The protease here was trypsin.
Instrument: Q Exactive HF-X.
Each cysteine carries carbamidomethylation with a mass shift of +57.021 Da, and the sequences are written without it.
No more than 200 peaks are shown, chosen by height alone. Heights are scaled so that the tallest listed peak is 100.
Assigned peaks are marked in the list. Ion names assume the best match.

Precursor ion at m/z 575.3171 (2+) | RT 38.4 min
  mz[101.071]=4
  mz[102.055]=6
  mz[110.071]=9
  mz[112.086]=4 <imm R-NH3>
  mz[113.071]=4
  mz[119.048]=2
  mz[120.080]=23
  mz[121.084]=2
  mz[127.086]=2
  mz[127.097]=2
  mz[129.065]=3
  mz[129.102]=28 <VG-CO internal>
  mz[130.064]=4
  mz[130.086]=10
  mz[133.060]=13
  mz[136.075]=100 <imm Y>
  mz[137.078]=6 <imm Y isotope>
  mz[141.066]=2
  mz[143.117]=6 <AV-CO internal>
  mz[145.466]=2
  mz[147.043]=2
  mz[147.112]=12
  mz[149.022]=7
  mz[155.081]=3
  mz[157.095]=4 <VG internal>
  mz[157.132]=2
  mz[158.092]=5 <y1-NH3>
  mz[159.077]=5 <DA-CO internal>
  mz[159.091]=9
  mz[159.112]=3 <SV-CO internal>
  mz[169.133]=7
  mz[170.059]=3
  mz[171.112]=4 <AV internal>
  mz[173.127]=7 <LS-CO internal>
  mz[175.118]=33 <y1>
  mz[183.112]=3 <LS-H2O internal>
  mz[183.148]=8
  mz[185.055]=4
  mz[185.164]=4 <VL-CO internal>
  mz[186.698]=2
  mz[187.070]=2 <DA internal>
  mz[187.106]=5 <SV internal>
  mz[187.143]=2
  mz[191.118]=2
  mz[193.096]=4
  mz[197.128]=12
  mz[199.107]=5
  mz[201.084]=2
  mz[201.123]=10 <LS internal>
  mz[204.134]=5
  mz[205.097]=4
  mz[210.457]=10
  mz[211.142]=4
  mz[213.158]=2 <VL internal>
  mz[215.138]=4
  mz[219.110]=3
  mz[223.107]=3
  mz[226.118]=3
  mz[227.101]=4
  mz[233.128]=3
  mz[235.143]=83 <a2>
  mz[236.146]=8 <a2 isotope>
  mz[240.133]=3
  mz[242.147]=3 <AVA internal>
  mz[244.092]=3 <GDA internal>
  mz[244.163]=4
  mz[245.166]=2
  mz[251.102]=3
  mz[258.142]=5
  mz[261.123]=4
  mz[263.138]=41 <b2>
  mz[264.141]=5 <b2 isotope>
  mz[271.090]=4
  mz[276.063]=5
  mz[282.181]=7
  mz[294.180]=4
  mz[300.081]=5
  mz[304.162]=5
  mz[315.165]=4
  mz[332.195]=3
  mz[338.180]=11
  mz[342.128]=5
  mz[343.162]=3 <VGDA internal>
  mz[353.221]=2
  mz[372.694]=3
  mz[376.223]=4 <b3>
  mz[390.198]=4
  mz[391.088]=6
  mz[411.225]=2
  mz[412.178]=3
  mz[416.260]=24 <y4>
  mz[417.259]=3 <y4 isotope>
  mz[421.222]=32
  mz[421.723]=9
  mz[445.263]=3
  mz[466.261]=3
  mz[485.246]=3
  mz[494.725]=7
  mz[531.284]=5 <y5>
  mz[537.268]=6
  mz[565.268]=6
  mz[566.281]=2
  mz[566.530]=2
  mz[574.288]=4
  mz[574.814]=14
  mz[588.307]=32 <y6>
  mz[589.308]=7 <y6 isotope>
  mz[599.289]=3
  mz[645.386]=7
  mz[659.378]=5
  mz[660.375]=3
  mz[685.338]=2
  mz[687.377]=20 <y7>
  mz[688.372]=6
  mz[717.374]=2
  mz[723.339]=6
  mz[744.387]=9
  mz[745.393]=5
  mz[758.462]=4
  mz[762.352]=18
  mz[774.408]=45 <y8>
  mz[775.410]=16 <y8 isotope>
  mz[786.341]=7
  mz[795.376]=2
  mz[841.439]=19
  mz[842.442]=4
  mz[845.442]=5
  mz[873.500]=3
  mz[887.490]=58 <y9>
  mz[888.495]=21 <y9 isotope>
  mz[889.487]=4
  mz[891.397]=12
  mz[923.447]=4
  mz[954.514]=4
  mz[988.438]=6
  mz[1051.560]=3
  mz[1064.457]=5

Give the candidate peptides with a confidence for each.
YVLSVGDAVAR (prob. 99%)
Likely also present: YPEYNFYR (2+), giving 261.123 (b2) | 338.180 (y2) | 485.246 (y3) | 599.289 (y4) | 762.352 (y5) | 891.397 (y6)